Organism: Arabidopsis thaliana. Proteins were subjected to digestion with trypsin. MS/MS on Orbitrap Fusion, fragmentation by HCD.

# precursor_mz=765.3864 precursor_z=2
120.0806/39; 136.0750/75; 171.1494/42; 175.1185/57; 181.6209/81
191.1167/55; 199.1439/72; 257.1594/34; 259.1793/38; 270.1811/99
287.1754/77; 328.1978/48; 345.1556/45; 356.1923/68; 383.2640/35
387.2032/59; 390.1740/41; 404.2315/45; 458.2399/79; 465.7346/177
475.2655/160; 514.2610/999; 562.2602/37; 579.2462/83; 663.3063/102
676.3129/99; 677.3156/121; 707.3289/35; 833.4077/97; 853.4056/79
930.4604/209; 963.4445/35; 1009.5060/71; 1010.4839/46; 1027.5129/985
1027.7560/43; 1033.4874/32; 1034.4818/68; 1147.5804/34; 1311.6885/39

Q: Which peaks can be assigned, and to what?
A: 175.12 (y1); 562.26 (y5); 663.31 (y6); 833.41 (y8); 930.46 (y9); 465.73 (y9²⁺); 1027.51 (y10); 514.26 (y10²⁺); 390.17 (b5); 1009.51 (y10-H2O); 1010.48 (y10-NH3); 191.12 (a2); 120.08 (imm. F)

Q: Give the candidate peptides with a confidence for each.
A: AFGGGLPPGITGTNDR (confidence 0.99)

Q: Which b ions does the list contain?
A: b5.